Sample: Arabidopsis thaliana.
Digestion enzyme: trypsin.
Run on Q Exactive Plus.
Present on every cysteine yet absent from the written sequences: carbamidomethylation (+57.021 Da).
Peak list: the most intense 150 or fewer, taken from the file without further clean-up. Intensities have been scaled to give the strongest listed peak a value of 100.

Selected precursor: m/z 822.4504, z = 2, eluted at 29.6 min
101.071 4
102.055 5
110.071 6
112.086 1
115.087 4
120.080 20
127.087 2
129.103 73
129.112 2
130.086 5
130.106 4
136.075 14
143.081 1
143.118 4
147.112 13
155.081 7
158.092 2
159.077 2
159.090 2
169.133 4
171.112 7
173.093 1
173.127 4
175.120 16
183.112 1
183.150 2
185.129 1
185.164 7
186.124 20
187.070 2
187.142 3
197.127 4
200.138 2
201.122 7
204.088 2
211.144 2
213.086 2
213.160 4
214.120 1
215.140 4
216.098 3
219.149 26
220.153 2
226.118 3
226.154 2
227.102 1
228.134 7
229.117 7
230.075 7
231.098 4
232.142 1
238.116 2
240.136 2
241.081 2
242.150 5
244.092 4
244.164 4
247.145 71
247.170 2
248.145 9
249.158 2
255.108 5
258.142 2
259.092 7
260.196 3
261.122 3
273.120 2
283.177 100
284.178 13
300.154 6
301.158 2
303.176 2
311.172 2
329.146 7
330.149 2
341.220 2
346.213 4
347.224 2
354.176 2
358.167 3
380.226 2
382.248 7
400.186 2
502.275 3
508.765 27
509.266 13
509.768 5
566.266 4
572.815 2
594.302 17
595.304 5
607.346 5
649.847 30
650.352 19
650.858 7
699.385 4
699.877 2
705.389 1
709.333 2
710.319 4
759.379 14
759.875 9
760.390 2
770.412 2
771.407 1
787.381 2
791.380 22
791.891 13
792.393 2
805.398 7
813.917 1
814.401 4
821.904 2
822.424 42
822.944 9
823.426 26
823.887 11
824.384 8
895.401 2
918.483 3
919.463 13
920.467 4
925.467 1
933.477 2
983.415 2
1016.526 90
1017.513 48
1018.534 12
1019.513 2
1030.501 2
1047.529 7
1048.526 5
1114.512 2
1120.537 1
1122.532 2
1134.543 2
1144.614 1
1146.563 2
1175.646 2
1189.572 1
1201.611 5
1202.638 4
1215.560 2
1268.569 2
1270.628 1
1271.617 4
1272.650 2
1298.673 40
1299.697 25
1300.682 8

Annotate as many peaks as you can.
| m/z | ion |
|---|---|
| 175.120 | y(1) +R |
| 303.176 | y(3) +GA |
| 594.302 | y(5) +YQ |
| 709.333 | y(6) +D |
| 919.463 | y(8) +PI |
| 1016.526 | y(9) +P |
| 508.765 | y(9)++ |
| 1144.614 | y(10) +K |
| 572.815 | y(10)++ |
| 1201.611 | y(11) +G |
| 1298.673 | y(12) +P |
| 649.847 | y(12)++ |
| 699.385 | y(13)++ +V |
| 247.145 | b(2) +VF |
| 346.213 | b(3) +V |
| 607.346 | b(11)++ |
| 699.877 | b(13)++ +QG |
| 158.092 | y(1)-NH3 |
| 805.398 | y(7)-NH3 |
| 219.149 | a(2) |
| 127.087 | PG-CO internal |
| 155.081 | PG internal |
| 169.133 | VP-CO internal |
| 183.150 | PI-CO internal |
| 186.124 | GK internal |
| 197.127 | VP internal |
| 201.122 | ID-CO internal |
| 211.144 | PI internal |
| 226.154 | KP internal |
| 229.117 | ID internal |
| 283.177 | PGK internal |
| 382.248 | VPGK internal |
| 101.071 | imm(Q) |
| 112.086 | imm(R-NH3) |
| 120.080 | imm(F) |
| 129.112 | imm(R) |
| 136.075 | imm(Y) |
| 220.153 | a(2) iso1 |
| 284.178 | PGK internal iso1 |
| 509.266 | y(9)++ iso1 |
| 509.768 | y(9)++ iso2 |
| 595.304 | y(5) iso1 |
| 650.352 | y(12)++ iso1 |
| 650.858 | y(12)++ iso2 |
| 920.467 | y(8) iso1 |

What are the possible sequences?
VFVPGKPPIDYQGAR, 99%